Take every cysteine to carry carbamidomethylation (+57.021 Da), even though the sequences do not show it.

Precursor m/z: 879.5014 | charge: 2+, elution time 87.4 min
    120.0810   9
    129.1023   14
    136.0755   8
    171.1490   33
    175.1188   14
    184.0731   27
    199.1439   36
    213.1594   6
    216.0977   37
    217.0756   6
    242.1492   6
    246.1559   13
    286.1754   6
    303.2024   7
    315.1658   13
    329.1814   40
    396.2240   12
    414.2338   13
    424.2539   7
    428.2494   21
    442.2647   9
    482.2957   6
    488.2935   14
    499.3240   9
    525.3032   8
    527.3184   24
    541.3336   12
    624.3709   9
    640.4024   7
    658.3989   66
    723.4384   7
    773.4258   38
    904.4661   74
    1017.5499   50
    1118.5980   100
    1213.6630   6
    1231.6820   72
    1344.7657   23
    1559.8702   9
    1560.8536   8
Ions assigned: 171.1490 -> a2, 175.1188 -> y1, 199.1439 -> b2, 216.0977 -> int. SQ, 242.1492 -> int. QL, 246.1559 -> y2, 286.1754 -> b3, 315.1658 -> int. VSQ, 329.1814 -> int. SQL, 396.2240 -> b4-18, 414.2338 -> b4, 428.2494 -> int. VSQL, 442.2647 -> int. SQLL, 488.2935 -> y3, 499.3240 -> a5, 527.3184 -> b5, 640.4024 -> b6, 658.3989 -> y5, 723.4384 -> b7-18, 773.4258 -> y6, 904.4661 -> y7, 1017.5499 -> y8, 1118.5980 -> y9, 1213.6630 -> y10-18, 1231.6820 -> y10, 1344.7657 -> y11
Peptide matches:
#1 VVSQLLTLMDGLK[+114.0429]AR - 0.99
Mods: a diglycine remnant of ubiquitin on K13
Formula: C76H136N22O23S
Monoisotopic mass: 1756.9869 Da
Mass error: +0.7 ppm
Backbone bonds with an ion: 12 of 14
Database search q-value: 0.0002
Taxon: Phaffia rhodozyma
Measured neutral mass: 1756.988 Da

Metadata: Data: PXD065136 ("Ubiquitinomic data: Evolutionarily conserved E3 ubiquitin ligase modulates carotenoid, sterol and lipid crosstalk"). Taxonomy: Phaffia rhodozyma. Sample details: strain: CBS 6938; material: cells; time: 12 h culture; extract: K-ε-GG ubiquitin remnant peptide enrichment. The digestion used trypsin. Mass spectrometer Q Exactive HF-X, fragmentation HCD.